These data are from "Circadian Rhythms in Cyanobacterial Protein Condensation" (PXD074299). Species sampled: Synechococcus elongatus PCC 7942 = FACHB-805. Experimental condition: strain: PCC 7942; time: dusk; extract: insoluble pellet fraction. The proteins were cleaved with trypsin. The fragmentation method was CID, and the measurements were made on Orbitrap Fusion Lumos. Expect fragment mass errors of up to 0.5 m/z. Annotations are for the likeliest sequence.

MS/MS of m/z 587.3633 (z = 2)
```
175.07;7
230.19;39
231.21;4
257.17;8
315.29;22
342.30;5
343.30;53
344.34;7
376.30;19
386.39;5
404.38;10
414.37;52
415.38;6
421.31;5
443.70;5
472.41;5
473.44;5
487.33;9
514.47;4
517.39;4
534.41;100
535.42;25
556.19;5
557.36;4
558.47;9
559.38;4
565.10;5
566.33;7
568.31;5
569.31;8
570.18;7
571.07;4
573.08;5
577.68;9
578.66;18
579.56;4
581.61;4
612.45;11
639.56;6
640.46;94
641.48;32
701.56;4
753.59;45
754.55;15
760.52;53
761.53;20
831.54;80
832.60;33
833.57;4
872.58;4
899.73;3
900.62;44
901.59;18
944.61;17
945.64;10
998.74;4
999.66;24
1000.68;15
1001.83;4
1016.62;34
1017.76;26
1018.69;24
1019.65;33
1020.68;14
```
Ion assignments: y1 (175.07); y2-NH3 (257.17); a1 (315.29); b1 (343.30); a2 (386.39); y3-NH3 (404.38); b2 (414.37); b2 13C (415.38); y3 (421.31); y4-NH3 (517.39); y4 (534.41); y4 13C (535.42); prec-H2O^2 (578.66); a4 (612.45); b4 (640.46); b4 13C (641.48); b5 (753.59); b5 13C (754.55); y6 (760.52); y6 13C (761.53); y7 (831.54); y7 13C (832.60); a6 (872.58); b6 (900.62); b6 13C (901.59); b7 (999.66); b7 13C (1000.68)
Best hit: (+229.16)-IAPELFVR (confident)
Modifications: a TMT 6/10/11-plex tag on the N-terminus; Formula: C53[13C]4H93N12[15N]O13; Matched intensity: 69%; From protein: Carboxymethylenebutenolidase (Synpcc7942_0969, Q31PM0); Precursor neutral mass: 1172.712 Da; Termini: one end was not made by the enzyme; Order not fixed by the main ion series: P3-E4